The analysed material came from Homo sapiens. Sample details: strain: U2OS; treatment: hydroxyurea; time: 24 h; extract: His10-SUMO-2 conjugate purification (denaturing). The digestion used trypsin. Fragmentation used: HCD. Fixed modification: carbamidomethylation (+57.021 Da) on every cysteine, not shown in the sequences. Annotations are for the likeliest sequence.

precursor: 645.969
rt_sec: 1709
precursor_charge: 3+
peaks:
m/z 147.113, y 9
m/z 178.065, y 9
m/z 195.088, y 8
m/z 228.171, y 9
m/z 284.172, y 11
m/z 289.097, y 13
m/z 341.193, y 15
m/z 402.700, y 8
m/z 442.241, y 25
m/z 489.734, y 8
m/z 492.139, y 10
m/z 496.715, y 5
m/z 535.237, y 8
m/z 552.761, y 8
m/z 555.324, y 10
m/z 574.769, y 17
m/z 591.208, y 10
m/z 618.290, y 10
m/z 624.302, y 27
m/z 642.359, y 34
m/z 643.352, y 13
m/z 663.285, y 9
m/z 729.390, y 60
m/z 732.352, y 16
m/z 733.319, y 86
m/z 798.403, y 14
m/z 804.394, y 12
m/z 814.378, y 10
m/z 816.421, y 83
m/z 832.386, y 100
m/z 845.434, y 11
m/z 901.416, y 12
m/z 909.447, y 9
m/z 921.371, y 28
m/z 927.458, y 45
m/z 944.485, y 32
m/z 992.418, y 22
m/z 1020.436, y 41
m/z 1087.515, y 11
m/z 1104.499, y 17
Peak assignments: 147.113 = y1; 284.172 = y2; 341.193 = y3; 442.241 = y4; 555.324 = y5; 642.359 = y6; 729.390 = y7; 816.421 = y8; 944.485 = y9; 1104.499 = y10; 552.761 = y10 2+; 618.290 = b5; 733.319 = b6; 832.386 = b7; 992.418 = b8; 496.715 = b8 2+; 798.403 = y8-H2O; 927.458 = y9-NH3; 814.378 = b7-H2O; 804.394 = a7; 195.088 = int GH; 289.097 = int CQ; 492.139 = int CESD
Interpretation: KLCESDVCQSSSLTGHK, high
PTMs: only the fixed ones | Share of listed intensity explained: 72% | Cleavages seen: 12 of 16 | Taxon: Homo sapiens | Measured neutral mass: 1934.885 Da